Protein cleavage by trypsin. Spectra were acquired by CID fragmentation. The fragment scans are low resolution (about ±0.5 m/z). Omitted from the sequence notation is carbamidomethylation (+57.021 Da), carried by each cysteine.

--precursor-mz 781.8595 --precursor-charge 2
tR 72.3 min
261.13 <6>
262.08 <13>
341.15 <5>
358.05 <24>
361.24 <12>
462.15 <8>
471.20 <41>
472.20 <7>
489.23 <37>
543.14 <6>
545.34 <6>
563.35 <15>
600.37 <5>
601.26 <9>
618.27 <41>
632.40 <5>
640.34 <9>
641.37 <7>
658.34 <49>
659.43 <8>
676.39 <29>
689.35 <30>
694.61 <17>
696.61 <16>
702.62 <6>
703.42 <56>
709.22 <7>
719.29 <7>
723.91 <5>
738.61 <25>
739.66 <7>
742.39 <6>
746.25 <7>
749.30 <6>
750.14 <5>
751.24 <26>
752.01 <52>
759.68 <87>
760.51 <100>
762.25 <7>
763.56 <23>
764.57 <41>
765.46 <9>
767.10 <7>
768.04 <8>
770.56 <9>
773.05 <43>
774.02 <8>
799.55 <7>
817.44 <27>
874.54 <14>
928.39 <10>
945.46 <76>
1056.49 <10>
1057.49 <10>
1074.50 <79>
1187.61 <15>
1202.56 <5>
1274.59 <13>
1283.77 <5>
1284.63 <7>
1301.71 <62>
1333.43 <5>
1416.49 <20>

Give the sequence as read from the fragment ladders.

The precursor ion (m/z 781.8595, charge 2+) has a neutral mass of 1561.704 Da.

y series | from C-terminus | start H2O + H+ (19.018):
y2 262.08: +243.06 = a gap (could be D + K/Q, or E + N, or G + W, or R + S, in either order)
y3 361.24: +99.16 = V
y? 689.35: +328.11 = a gap of unknown composition
y? 817.44: +128.09 = K/Q
y? 945.46: +128.02 = K/Q
y? 1074.50: +129.04 = E
y? 1187.61: +113.11 = L/I
y? 1274.59: +86.98 = S
Delta mass, final y ion to intact peptide (MH+): 288.12 = a gap (could be C(+57.02) + K/Q, in either order)

Take a proton (1.007) as the start and read the b series from the N-terminus:
b? 746.25: +745.24 = a gap of unknown composition
b? 1202.56: +456.31 = a gap of unknown composition
b? 1301.71: +99.15 = V
b? 1416.49: +114.78 = D
MH+ - H2O - last b ion: 128.21 = K/Q

Combined: {288.12}SLE(K/Q)(K/Q){328.11}VD(K/Q). These steps give only the mass of each gap. L stands for leucine or isoleucine, which have the same mass.

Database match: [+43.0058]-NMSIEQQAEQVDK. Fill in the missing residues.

- [+43.0058]-NM: calculated 288.089, observed 288.12
- AEQ: calculated 328.138, observed 328.11
Calculated mass 1561.704 Da; observed 1561.704 Da.

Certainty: high, 90%
Peak assignments: {"262.08": "y2 +DK", "361.24": "y3 +V", "689.35": "y6 +AEQ", "817.44": "y7 +Q", "945.46": "y8 +Q", "1074.50": "y9 +E", "1187.61": "y10 +I", "1274.59": "y11 +S", "703.42": "y12 2+ +M", "746.25": "b6", "1202.56": "b10", "1301.71": "b11 +V", "1416.49": "b12 +D", "799.55": "y7-H2O", "358.05": "b3-H2O", "471.20": "b4-H2O", "928.39": "b8-NH3", "1284.63": "b11-NH3", "261.13": "a2", "489.23": "b4 or y4", "601.26": "b5-NH3 or y5-NH3", "618.27": "b5 or y5", "1056.49": "b9-H2O or y9-H2O", "1057.49": "y9-NH3 or b9-NH3", "773.05": "p-H2O 2+"}